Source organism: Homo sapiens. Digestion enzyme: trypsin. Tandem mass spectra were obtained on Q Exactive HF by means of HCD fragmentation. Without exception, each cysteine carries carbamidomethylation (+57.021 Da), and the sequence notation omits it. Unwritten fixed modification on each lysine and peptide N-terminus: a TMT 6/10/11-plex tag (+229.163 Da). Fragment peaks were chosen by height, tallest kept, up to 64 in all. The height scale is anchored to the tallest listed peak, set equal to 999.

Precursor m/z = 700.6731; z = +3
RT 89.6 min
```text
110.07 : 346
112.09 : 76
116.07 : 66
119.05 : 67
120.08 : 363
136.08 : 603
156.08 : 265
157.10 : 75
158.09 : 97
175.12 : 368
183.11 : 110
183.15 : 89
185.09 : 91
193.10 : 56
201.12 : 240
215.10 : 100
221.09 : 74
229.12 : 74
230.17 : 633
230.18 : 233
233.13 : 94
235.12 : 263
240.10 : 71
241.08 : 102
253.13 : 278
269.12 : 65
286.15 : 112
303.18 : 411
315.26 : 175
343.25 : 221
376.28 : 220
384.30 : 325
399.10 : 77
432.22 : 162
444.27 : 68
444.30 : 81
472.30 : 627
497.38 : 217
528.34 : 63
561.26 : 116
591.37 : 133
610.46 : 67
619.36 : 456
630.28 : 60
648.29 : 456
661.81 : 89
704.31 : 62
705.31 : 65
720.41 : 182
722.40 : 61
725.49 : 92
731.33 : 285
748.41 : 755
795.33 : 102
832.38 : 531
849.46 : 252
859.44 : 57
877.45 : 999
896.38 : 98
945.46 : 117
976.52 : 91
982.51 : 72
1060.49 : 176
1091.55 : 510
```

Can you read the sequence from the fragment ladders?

The precursor appears at m/z 700.6731 with charge 3+; its neutral mass is 2098.997 Da.

y fragments, read from the C-terminus, starting with one water and one proton (19.018):
y1 175.12: +156.10 = R
y2 303.18: +128.06 = Q
y3 432.22: +129.04 = E
y4 561.26: +129.04 = E
y5 648.29: +87.03 = S
y6 795.33: +147.04 = M(+15.99)
y7 896.38: +101.05 = T
Delta (MH+ - last y): 1203.62 = a gap of unknown composition

The b series goes from the N-terminus, and its starting value is a proton (1.007):
b1 343.25: +342.24 = L/I with the terminal +229.16
b2 472.30: +129.05 = E
b3 619.36: +147.06 = F
b4 748.41: +129.05 = E
b5 877.45: +129.04 = E
b6 976.52: +99.07 = V
b7 1091.55: +115.03 = D

Given the precursor mass, the b ion at 1091.55 and the y ion at 896.38 break bonds that are 113.08 apart: L/I

IEFEEVDITM[Oxidation]SEEQR is the matched peptide, and its calculated mass is 2098.993 Da. The mass differences alone cannot distinguish L from I.

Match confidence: 99%
Peak annotations:
* 175.12 = y1
* 303.18 = y2
* 432.22 = y3
* 561.26 = y4
* 648.29 = y5
* 795.33 = y6
* 896.38 = y7
* 343.25 = b1
* 472.30 = b2
* 619.36 = b3
* 748.41 = b4
* 877.45 = b5
* 976.52 = b6
* 1091.55 = b7
* 158.09 = y1-NH3
* 286.15 = y2-NH3
* 630.28 = y5-H2O
* 731.33 = y6-CH4SO
* 832.38 = y7-CH4SO
* 945.46 = y8-CH4SO
* 1060.49 = y9-CH4SO
* 859.44 = b5-H2O
* 315.26 = a1
* 444.30 = a2
* 591.37 = a3
* 720.41 = a4
* 849.46 = a5
* 201.12 = int(EV-CO)
* 215.10 = int(VD)
* 229.12 = int(EV)
* 112.09 = immonium R-NH3
* 120.08 = immonium F
* 230.17 = intact tag